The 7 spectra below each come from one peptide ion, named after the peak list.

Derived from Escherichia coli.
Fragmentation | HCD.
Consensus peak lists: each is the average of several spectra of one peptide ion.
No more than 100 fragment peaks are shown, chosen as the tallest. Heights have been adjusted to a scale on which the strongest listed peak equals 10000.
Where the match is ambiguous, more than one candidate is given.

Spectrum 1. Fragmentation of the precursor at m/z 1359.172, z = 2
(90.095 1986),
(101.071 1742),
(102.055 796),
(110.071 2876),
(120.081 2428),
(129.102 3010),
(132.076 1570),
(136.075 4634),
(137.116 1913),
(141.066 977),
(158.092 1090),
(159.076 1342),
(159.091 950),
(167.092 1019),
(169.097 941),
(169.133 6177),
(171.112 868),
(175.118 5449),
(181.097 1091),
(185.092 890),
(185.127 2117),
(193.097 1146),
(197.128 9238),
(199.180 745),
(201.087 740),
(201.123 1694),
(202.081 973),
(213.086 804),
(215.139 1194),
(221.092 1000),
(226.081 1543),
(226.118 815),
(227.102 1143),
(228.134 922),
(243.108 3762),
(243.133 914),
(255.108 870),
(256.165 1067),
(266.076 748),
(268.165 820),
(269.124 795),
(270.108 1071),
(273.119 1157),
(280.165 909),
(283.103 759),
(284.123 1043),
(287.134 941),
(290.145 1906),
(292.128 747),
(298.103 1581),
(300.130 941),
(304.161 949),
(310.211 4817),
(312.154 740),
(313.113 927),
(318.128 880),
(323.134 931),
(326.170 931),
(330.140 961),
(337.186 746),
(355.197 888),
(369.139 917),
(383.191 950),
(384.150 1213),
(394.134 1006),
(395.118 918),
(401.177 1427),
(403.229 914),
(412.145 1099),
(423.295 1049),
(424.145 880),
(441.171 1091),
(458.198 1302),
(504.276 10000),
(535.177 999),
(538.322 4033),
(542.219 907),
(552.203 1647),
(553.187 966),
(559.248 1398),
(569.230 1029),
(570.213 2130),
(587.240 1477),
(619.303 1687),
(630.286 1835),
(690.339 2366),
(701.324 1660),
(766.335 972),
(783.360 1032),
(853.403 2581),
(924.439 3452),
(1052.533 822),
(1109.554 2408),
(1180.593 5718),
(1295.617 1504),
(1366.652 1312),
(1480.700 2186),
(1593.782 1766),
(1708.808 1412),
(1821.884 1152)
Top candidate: ASNQGEPVILDINADAGKAYADTVER - 99%
Monoisotopic mass: 2716.3304 Da
From protein: Septum site-determining protein MinD (minD, P0AEZ3)
Stretches of unproven order: A1-S2, P7-V8
Fragment assignments: imm(Q) (101.071), imm(E) (102.055), imm(Y) (136.075), b(2)-H2O (141.066), y(1)-NH3 (158.092), b(2) (159.076), int PV-CO (169.133), y(1) (175.118), int PV (197.128), int TV (201.123), int SN (202.081), int EP (227.102), int IN (228.134), int NQ (243.108), b(3)-H2O (255.108), b(3) (273.119), int GEP (284.123), y(2)-NH3 (287.134), int NQG (300.130), y(2) (304.161), int PVI (310.211), int EPV (326.170), int SNQ (330.140), int GEPV (383.191), b(4)-NH3 (384.150), b(4) (401.177), y(3) (403.229), int PVIL (423.295), b(5)-NH3 (441.171), b(5) (458.198), y(4) (504.276), int PVILD (538.322), a(6) (559.248), b(6)-H2O (569.230), b(6)-NH3 (570.213), b(6) (587.240), y(5) (619.303), y(6) (690.339), b(8)-NH3 (766.335), b(8) (783.360), y(7) (853.403), y(8) (924.439), y(9) (1052.533), y(10) (1109.554), y(11) (1180.593), y(12) (1295.617), y(13) (1366.652), y(14) (1480.700), y(15) (1593.782), y(16) (1708.808), y(17) (1821.884)

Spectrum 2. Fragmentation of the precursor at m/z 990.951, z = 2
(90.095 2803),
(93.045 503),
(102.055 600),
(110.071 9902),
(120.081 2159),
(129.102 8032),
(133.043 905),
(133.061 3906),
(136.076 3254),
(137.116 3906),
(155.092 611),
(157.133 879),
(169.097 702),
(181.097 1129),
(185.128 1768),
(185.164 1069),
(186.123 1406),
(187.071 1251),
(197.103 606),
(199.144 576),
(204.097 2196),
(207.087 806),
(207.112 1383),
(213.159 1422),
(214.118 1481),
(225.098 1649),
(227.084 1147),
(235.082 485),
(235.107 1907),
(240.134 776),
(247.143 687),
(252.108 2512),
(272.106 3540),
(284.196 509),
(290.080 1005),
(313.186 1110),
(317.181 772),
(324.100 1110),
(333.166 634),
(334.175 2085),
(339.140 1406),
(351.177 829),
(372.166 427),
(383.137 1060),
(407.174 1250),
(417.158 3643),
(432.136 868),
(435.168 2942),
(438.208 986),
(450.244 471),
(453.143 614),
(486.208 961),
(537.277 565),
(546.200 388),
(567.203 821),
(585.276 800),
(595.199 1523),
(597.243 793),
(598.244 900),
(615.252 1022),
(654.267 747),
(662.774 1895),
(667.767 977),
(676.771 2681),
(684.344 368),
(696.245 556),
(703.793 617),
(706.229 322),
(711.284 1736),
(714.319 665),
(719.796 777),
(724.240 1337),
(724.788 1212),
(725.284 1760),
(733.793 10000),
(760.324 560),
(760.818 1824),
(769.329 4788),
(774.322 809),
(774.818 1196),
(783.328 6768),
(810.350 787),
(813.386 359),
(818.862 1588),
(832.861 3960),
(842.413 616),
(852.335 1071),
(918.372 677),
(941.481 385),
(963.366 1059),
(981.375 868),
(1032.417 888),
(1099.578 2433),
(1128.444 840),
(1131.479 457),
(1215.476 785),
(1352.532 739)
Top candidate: C[Pyro-carbamidomethyl]KYC[Carbamidomethyl]EKEFSHNVVLAN - 99%
Monoisotopic mass: 1979.8870 Da
From protein: Aspartate carbamoyltransferase regulatory chain (pyrI, P0A7F3)
Stretches of unproven order: C1-K2
Fragment assignments: imm(E) (102.055), imm(H) (110.071), imm(F) (120.081), imm(C(cam)) (133.043), y(1) (133.061), imm(Y) (136.076), int LA-CO (157.133), int LA (185.128), int VL-CO (185.164), int NV-CO (186.123), y(2)-NH3 (187.071), int SH-CO (197.103), int VV (199.144), y(2) (204.097), int SH-H2O (207.087), int FS-CO (207.112), int VL (213.159), int NV (214.118), int SH (225.098), int FS (235.107), int HN (252.108), b(2) (272.106), int VLA (284.196), int C[Carbamidomethyl]E (290.080), int NVV (313.186), y(3) (317.181), int YC[Carbamidomethyl] (324.100), int SHN (339.140), int HNV (351.177), int FSH (372.166), a(3) (407.174), b(3)-H2O (417.158), b(3) (435.168), int SHNV (438.208), int HNVV (450.244), int YC[Carbamidomethyl]E (453.143), int FSHN (486.208), a(4) (567.203), b(4) (595.199), b(10)-H2O^2+ (667.767), b(10)^2+ (676.771), a(5) (696.245), b(5)-H2O (706.229), b(5) (724.240), b(11)-H2O^2+ (724.788), b(11)-NH3^2+ (725.284), b(11)^2+ (733.793), b(12)-H2O^2+ (774.322), b(12)-NH3^2+ (774.818), b(12)^2+ (783.328), b(13)^2+ (832.861), b(6) (852.335), b(7)-H2O (963.366), b(7) (981.375), b(8) (1128.444), b(9) (1215.476), b(10) (1352.532)

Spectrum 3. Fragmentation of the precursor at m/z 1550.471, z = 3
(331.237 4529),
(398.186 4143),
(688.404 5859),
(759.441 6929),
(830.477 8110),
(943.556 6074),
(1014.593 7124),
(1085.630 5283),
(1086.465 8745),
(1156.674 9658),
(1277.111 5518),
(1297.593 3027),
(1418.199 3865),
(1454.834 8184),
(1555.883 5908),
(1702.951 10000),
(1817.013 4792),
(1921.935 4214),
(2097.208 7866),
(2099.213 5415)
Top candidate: DDFANETHRPLGPVVC[Carbamidomethyl]ISPWNFPLAIFTGQIAAALAAGNSVLAK - 90%
Monoisotopic mass: 4648.3901 Da
From protein: Bifunctional protein PutA (putA, P09546)
Stretches of unproven order: D1-R9, P10-I17, S18-F22, P23-I26, G29-I31, G38-V41, L42-K44
Fragment assignments: y(3) (331.237), int PWN (398.186), y(7) (688.404), y(8) (759.441), y(9) (830.477), y(10) (943.556), y(11) (1014.593), y(12) (1085.630), b(9) (1086.465), y(13) (1156.674), b(22)^2+ (1277.111), y(16) (1454.834), y(17) (1555.883), y(18) (1702.951), b(17) (1921.935), y(22) (2097.208)

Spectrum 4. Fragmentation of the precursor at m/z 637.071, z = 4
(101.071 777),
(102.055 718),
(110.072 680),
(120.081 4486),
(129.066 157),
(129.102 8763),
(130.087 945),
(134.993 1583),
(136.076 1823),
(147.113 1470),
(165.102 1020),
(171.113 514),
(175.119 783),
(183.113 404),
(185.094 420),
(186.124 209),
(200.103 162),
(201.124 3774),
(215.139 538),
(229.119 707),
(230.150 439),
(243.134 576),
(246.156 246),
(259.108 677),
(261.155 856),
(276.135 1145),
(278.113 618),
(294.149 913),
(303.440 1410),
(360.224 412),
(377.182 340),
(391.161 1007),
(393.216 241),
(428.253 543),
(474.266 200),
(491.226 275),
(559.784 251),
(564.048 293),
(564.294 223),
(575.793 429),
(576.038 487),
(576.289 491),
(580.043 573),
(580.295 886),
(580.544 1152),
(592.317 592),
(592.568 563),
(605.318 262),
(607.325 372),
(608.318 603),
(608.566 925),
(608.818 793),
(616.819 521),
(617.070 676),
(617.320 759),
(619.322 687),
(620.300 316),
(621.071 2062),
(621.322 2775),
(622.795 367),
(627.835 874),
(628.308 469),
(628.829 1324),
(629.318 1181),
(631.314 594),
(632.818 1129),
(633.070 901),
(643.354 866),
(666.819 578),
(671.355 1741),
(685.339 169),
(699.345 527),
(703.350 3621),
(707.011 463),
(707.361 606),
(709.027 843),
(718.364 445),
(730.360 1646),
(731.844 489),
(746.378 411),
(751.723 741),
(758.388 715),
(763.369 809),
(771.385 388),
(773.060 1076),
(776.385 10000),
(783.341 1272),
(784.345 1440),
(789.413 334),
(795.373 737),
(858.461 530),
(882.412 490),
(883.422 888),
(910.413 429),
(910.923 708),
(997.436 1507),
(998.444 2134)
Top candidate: DLKAGKITEQEAQEM[Oxidation]VDHLVM[Oxidation]K - 99%
Monoisotopic mass: 2544.2564 Da
From protein: Formate acetyltransferase 1 (pflB, P09373)
Stretches of unproven order: K6-I7, T8-E9, Q10-E11, Q13-E14, M15-V16, H18-L19
Fragment assignments: imm(Q) (101.071), imm(E) (102.055), imm(H) (110.072), y(1)-H2O (129.102), y(1)-NH3 (130.087), y(1) (147.113), a(2) (201.124), b(2) (229.119), y(2)-CH4SO (230.150), b(5)^2+ (243.134), y(2)-H2O (276.135), y(2) (294.149), y(3) (393.216), b(4) (428.253), y(20)^4+ (580.043), y(20)^4+ iso1 (580.295), y(20)^4+ iso2 (580.544), b(11)^2+ (607.325), y(21)^4+ (608.318), y(21)^4+ iso1 (608.566), y(21)^4+ iso2 (608.818), precursor-CH4SO^4+ (621.071), precursor-CH4SO^4+ iso1 (621.322), y(10)-NH3^2+ (622.795), y(10)^2+ (631.314), precursor-NH3^4+ (632.818), precursor-NH3^4+ iso1 (633.070), y(5) (643.354), y(11)^2+ (666.819), b(19)^3+ (718.364), y(19)^3+ (730.360), y(6) (758.388), y(13)-CH4SO^2+ (763.369), b(14)^2+ (771.385), y(20)^3+ (773.060), y(13)^2+ (795.373), y(15)^2+ (910.413), y(15)^2+ iso1 (910.923)

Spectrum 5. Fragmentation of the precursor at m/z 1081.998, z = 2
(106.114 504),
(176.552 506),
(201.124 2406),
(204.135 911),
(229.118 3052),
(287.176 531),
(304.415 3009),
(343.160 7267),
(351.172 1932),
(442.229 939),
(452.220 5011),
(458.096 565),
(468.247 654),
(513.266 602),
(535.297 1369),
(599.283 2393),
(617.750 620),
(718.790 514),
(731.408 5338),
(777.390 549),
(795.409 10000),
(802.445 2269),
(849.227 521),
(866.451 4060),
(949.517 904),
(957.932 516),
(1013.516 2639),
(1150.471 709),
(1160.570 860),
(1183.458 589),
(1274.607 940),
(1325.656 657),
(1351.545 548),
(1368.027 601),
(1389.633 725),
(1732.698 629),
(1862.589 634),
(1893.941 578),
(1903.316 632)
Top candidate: DLNVANM[Oxidation]DNFFAPVFTM[Oxidation]GK - 99%
Monoisotopic mass: 2161.9813 Da
Stretches of unproven order: D1-L2, N6-M7, P13-V14, G18-K19
Fragment assignments: a(2) (201.124), y(2) (204.135), b(2) (229.118), y(3)-CH4SO (287.176), b(3) (343.160), y(3) (351.172), b(4) (442.229), y(4) (452.220), b(5) (513.266), y(5) (599.283), y(7)-CH4SO (731.408), y(7)-H2O (777.390), y(7) (795.409), y(8)-CH4SO (802.445), y(8) (866.451), y(9)-CH4SO (949.517), y(9) (1013.516), b(10) (1150.471), y(10) (1160.570), y(11) (1274.607), y(12)-CH4SO (1325.656), b(12)-NH3 (1351.545), y(12) (1389.633)

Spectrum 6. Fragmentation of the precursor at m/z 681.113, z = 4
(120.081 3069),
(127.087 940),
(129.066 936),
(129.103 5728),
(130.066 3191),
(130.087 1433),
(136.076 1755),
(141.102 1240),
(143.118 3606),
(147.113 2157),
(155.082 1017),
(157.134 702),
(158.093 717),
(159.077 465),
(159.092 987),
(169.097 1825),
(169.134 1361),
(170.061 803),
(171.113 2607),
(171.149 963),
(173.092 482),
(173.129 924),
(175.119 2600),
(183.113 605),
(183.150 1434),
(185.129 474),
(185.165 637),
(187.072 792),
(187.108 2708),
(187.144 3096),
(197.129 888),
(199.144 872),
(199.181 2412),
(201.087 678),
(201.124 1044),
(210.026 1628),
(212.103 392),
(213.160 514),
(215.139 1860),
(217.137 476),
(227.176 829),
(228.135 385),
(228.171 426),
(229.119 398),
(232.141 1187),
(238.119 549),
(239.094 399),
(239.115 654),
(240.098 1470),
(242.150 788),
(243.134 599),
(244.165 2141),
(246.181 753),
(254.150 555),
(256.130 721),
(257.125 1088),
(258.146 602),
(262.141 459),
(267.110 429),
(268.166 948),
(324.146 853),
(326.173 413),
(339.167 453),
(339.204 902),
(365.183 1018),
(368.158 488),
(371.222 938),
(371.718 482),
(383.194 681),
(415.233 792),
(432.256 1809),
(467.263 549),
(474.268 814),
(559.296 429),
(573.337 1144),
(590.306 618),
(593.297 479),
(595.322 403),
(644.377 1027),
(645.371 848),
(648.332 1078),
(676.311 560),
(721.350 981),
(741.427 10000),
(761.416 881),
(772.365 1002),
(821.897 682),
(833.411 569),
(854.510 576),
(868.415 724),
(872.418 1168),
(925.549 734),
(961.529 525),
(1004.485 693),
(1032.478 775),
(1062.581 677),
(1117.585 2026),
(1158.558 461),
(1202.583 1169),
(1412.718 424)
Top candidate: AVAEQGYREPTPIQQQAIPAVLEGR - 99%
Monoisotopic mass: 2720.4246 Da
From protein: ATP-dependent RNA helicase RhlE (rhlE, P25888)
Stretches of unproven order: A1-V2, E4-E9, P10-T11, P12-I13, L22-E23
Fragment assignments: imm(Y) (136.076), a(2) (143.118), y(1)-NH3 (158.093), b(2) (171.113), y(1) (175.119), y(2) (232.141), b(3) (242.150), int PAV (268.166), int PIQ (339.204), int PIQQ (467.263), y(4) (474.268), y(5) (573.337), int PIQQQ (595.322), y(6) (644.377), y(6) iso1 (645.371), y(7) (741.427), y(8) (854.510), y(9) (925.549), b(9) (1004.485), b(11) (1202.583), b(13) (1412.718)

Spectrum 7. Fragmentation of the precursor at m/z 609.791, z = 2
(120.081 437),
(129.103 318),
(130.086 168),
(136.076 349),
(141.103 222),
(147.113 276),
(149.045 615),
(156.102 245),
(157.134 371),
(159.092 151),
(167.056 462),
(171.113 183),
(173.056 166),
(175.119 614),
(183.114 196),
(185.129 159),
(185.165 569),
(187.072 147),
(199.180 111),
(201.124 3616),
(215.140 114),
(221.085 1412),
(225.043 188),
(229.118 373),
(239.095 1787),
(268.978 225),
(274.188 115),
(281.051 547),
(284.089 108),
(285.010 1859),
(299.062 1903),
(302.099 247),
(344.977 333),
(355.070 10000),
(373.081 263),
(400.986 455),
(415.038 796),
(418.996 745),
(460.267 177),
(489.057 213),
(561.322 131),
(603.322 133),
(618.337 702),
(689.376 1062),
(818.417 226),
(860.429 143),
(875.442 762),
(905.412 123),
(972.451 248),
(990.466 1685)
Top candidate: DIN[Deamidated]GEAGTWVR - 99%
Monoisotopic mass: 1217.5677 Da
Stretches of unproven order: D1-I2, G7-T8
Fragment assignments: imm(W) (159.092), y(1) (175.119), a(2) (201.124), b(2) (229.118), y(2) (274.188), int N[Deamidated]GE-H2O (284.089), int N[Deamidated]GE (302.099), y(3) (460.267), y(5) (618.337), y(6) (689.376), y(7) (818.417), y(8) (875.442), y(9)-H2O (972.451), y(9) (990.466)